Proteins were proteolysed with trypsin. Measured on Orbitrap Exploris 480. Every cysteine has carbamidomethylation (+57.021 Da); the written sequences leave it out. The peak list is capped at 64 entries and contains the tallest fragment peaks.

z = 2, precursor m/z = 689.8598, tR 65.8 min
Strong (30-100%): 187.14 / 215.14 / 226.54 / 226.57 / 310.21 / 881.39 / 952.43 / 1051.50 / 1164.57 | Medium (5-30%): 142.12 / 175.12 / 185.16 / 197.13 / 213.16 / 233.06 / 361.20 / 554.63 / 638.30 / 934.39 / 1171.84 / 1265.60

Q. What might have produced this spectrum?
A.
- ITLVANENYWR (near certain)

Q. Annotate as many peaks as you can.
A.
  175.12 y1
  185.16 internal-LV-CO
  187.14 a2
  197.13 b2-H2O
  213.16 internal-LV
  215.14 b2
  310.21 b3-H2O
  361.20 y2
  638.30 y4
  881.39 y6
  952.43 y7
  1051.50 y8
  1164.57 y9

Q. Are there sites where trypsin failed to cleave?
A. No, none.

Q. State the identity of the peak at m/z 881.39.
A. mz=881.39; ion=y6; description=the last 6 residues (NENYWR), charge 1+